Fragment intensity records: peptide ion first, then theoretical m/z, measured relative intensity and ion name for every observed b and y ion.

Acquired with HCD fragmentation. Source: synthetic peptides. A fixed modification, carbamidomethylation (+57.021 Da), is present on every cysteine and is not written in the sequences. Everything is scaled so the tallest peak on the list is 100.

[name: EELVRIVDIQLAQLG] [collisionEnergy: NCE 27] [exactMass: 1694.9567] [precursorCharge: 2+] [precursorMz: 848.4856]
598.338; 100 [b10^2]
1195.668; 86 [b10]
1379.789; 73 [b12]
1067.609; 65 [b9]
654.880; 64 [b11^2]
954.525; 46 [b8]
690.398; 46 [b12^2]
810.970; 44 [b14^2]
1308.752; 42 [b11]
839.499; 41 [b7]
754.428; 28 [b13^2]
317.182; 24 [y3]
1507.848; 16 [b13]
534.308; 14 [b9^2]
189.123; 13 [y2]
629.362; 12 [y6]
740.430; 11 [b6]
388.219; 11 [y4]
501.303; 8 [y5]
627.346; 6 [b5]
259.092; 6 [b2]
372.177; 6 [b3]
477.766; 4 [b8^2]
1225.726; 3 [y11]

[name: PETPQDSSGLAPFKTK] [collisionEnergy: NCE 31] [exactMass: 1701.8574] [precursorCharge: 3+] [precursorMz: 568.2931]
620.377; 100 [y5]
691.414; 41 [y6]
688.364; 33 [y13^2]
899.374; 32 [b9]
310.692; 31 [y5^2]
227.103; 25 [b2]
328.150; 23 [b3]
738.888; 22 [y14^2]
861.519; 19 [y8]
668.289; 18 [b6]
948.551; 14 [y9]
346.211; 12 [y6^2]
376.255; 10 [y3]
523.324; 10 [y4]
553.262; 10 [b5]
248.160; 9 [y2]
1012.458; 8 [b10]
804.498; 8 [y7]
1150.610; 7 [y11]
1035.583; 6 [y10]
431.263; 4 [y8^2]
474.779; 4 [y9^2]
755.321; 4 [b7]
803.410; 4 [y15^2]
518.295; 3 [y10^2]
639.838; 3 [y12^2]
147.113; 3 [y1]
842.353; 2 [b8]
1083.495; 2 [b11]
575.809; 2 [y11^2]
1278.669; 1 [y12]
402.753; 1 [y7^2]

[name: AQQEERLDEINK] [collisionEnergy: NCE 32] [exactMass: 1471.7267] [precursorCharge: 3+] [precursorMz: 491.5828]
637.323; 100 [y10^2]
200.103; 37 [b2]
261.156; 32 [y2]
573.293; 30 [y9^2]
508.772; 21 [y8^2]
147.113; 19 [y1]
503.282; 11 [y4]
374.240; 10 [y3]
701.352; 8 [y11^2]
444.251; 7 [y7^2]
618.309; 6 [y5]
731.393; 3 [y6]
328.162; 2 [b3]
1099.501; 2 [b9]
1016.537; 2 [y8]
887.495; 1 [y7]
970.459; 1 [b8]

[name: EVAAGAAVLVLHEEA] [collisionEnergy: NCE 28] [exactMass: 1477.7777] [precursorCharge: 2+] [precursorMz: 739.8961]
1108.600; 100 [y11]
810.436; 89 [y7]
980.541; 88 [y9]
695.372; 77 [b14^2]
697.352; 75 [y6]
229.118; 73 [b2]
1250.674; 70 [y13]
300.155; 68 [b3]
570.288; 54 [b7]
1179.637; 53 [y12]
909.504; 52 [y8]
1051.578; 44 [y10]
485.199; 40 [y4]
499.251; 38 [b6]

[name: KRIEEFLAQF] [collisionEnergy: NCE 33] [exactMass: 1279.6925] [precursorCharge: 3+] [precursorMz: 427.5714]
166.086; 100 [y1]
803.441; 48 [b6]
656.373; 30 [b5]
402.224; 29 [b6^2]
458.766; 20 [b7^2]
916.525; 18 [b7]
987.562; 11 [b8]
527.330; 10 [b4]
328.690; 4 [b5^2]
494.285; 3 [b8^2]
285.203; 3 [b2]
398.287; 1 [b3]
294.145; 1 [y2]

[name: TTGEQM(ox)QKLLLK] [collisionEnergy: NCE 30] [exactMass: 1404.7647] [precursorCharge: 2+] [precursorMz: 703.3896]
602.342; 100 [y10^2]
260.197; 66 [y2]
147.113; 64 [y1]
652.866; 40 [y11^2]
203.103; 33 [b2]
373.281; 31 [y3]
1146.582; 30 [b10]
573.795; 25 [b10^2]
1203.677; 25 [y10]
1033.498; 25 [b9]
486.365; 22 [y4]
1259.666; 17 [b11]
889.554; 17 [y7]
517.253; 16 [b9^2]
1017.612; 16 [y8]
742.519; 13 [y6]
509.310; 12 [y8^2]
389.167; 12 [b4]
920.414; 11 [b8]
614.460; 10 [y5]
792.319; 5 [b7]

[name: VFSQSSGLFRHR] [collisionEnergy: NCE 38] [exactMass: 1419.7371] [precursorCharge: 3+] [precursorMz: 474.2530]
587.807; 100 [y10^2]
175.119; 81 [y1]
661.342; 41 [y11^2]
480.262; 24 [y8^2]
312.178; 17 [y2]
544.291; 16 [y9^2]
247.144; 13 [b2]
436.746; 8 [y7^2]
549.267; 7 [b5]
959.517; 5 [y8]
872.485; 4 [y7]
393.230; 4 [y6^2]
615.347; 2 [y4]